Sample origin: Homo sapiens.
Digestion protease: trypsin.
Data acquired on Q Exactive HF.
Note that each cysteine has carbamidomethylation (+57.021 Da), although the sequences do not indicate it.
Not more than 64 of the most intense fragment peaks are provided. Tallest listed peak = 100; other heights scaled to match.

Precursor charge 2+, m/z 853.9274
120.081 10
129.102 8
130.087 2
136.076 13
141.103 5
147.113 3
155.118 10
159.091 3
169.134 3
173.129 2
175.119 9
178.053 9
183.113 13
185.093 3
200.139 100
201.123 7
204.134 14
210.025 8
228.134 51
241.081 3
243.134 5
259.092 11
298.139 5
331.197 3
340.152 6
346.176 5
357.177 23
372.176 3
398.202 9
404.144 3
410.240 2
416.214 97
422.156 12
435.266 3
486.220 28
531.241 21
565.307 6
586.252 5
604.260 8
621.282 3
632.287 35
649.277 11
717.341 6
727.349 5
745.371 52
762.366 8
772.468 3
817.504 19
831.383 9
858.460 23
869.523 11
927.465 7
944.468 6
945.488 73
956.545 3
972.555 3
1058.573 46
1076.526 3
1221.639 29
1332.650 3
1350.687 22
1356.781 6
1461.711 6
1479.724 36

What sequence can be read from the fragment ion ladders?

For precursor m/z 853.9274 and charge 2+: neutral mass 1705.840 Da.

y series, read from the C-terminus, beginning at water plus a proton (19.018):
y1 147.113: +128.095 = K
y2 204.134: +57.021 = G
y4 416.214: +212.080 = perhaps D + P (order unknown)
y5 531.241: +115.027 = D
y6 632.287: +101.046 = T
y7 745.371: +113.084 = L/I
y8 858.460: +113.089 = L/I
y9 945.488: +87.028 = S
y10 1058.573: +113.085 = L/I
y11 1221.639: +163.066 = Y
y12 1350.687: +129.048 = E
y13 1479.724: +129.037 = a gap consistent with E
Remaining mass between the last y ion and MH+: 227.12 = perhaps A + R, or L/I + N, or Q + V (order unknown)

Starting from a proton (1.007), the b series reads from the N-terminus:
b2 228.134: +227.127 = perhaps A + R, or L/I + N, or Q + V (order unknown)
b3 357.177: +129.043 = a gap consistent with E
b4 486.220: +129.043 = E
b5 649.277: +163.057 = Y
b6 762.366: +113.089 = L/I

The steps fix [227.127][129.043]EYLSLLTD[212.080]GK, where a mass stands for residues that they leave open. L stands for leucine or isoleucine, which have the same mass.

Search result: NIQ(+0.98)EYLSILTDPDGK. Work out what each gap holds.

227.127 Da is NI, whose residues add up to 227.127.
129.043 Da is Q(+0.98), whose residues add up to 129.043.
212.080 Da is PD, whose residues add up to 212.080.
The whole peptide comes to 1705.841 Da, against 1705.840 measured.

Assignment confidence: 0.99
Interpreted peaks: 147.113 y1, 204.134 y2, 416.214 y4, 531.241 y5, 632.287 y6, 745.371 y7, 858.460 y8, 945.488 y9, 1058.573 y10, 1221.639 y11, 1350.687 y12, 1479.724 y13, 228.134 b2, 357.177 b3, 486.220 b4, 649.277 b5, 762.366 b6, 129.102 y1-H2O, 130.087 y1-NH3, 398.202 y4-H2O, 1461.711 y13-H2O, 340.152 b3-NH3, 831.383 b7-H2O, 944.468 b8-H2O, 200.139 a2, 173.129 int. LS-CO, 183.113 int. LS-H2O, 201.123 int. LS, 241.081 int. Q(+0.98)E-H2O, 243.134 int. IQ(+0.98), 259.092 int. Q(+0.98)E, 372.176 int. IQ(+0.98)E, 404.144 int. Q(+0.98)EY-H2O, 422.156 int. Q(+0.98)EY, 136.076 Imm-Y